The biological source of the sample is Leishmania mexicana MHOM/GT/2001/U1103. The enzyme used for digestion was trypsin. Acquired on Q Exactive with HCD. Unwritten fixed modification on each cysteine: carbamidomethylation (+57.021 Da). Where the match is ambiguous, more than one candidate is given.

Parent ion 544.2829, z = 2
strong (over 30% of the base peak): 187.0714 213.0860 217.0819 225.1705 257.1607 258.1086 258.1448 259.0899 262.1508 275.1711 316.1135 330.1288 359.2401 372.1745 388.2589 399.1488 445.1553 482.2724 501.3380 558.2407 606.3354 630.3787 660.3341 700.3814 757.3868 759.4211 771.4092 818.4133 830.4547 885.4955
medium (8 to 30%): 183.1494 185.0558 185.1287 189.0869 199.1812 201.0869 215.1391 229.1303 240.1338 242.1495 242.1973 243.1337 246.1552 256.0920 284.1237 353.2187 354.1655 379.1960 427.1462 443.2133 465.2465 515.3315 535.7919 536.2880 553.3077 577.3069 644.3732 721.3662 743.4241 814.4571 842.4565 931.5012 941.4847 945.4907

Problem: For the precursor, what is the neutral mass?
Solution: It is 1086.551 Da, since (m/z − 1.00728) × 2 gives that value.

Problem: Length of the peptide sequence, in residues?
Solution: 10 residues in total.

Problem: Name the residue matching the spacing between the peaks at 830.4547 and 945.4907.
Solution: That is a gap of 115.0360, so it matches aspartate (D) (residue mass 115.0269).

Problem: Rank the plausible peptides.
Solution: AADAEELLQK
Match confidence: 99%

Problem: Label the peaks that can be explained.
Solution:
mz,ion
257.1607,y2-H2O
258.1086,b3
258.1448,y2-NH3
275.1711,y2
316.1135,internal DAE
330.1288,internal AEE
354.1655,internal EEL-H2O
372.1745,internal EEL
388.2589,y3
443.2133,internal AEEL
445.1553,internal DAEE
501.3380,y4
630.3787,y5
759.4211,y6
830.4547,y7
945.4907,y8
Likely also present: RLPDAFAAAR (2+, m/z 544.31): y2 246.1552, b4 482.2724, b5 553.3077, y6 606.3354, b6 700.3814, y7 721.3662, b7 771.4092, y8 818.4133, y9 931.5012